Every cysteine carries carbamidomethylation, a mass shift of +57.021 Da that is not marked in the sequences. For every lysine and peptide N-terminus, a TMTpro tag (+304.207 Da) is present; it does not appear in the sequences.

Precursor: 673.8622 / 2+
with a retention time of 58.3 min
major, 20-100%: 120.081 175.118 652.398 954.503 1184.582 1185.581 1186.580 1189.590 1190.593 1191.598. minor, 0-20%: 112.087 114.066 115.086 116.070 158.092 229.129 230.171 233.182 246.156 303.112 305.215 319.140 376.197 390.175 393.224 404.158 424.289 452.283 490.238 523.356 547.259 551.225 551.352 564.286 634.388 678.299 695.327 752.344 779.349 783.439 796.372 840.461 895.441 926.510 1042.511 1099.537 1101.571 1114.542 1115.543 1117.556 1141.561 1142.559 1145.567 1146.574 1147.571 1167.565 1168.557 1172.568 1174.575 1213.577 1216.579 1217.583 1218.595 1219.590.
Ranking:
1) FVTMGNFAR, firm
Molecular formula: C55[13C]7H96N14[15N]2O15S
Calculated mass: 1345.7137 Da
Precursor mass error: -2.9 ppm
Share of listed intensity explained: 37%
Cleavages seen: 8 of 8
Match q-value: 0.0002
From protein: Dynein axonemal assembly factor 10 (DNAAF10, Q96MX6)
Location: 33-41
Measured neutral mass: 1345.710 Da
Order not fixed by the main ion series: none
What each peak is: Imm-R-NH3 (112.087); Imm-F (120.081); y1-NH3 (158.092); y1 (175.118); y2-NH3 (229.129); y2 (246.156); internal MGN (303.112); whole tag (305.215); internal GNF (319.140); y3-NH3 (376.197); y7-NH3 2+ (390.175); y3 (393.224); internal TMGN (404.158); a1 (424.289); b1 (452.283); y4-NH3 (490.238); a2 (523.356); y5-NH3 (547.259); b2 (551.352); y5 (564.286); b3-H2O (634.388); b3 (652.398); y6-NH3 (678.299); y6 (695.327); y7-NH3 (779.349); b4 (783.439); y7 (796.372); b5 (840.461); y8 (895.441); a6 (926.510); b6 (954.503); b7 (1101.571)

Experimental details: Sample source (organism): Homo sapiens. Conditions of this sample: material: cells. Enzyme used for proteolysis: trypsin. Which fragmentation method? HCD.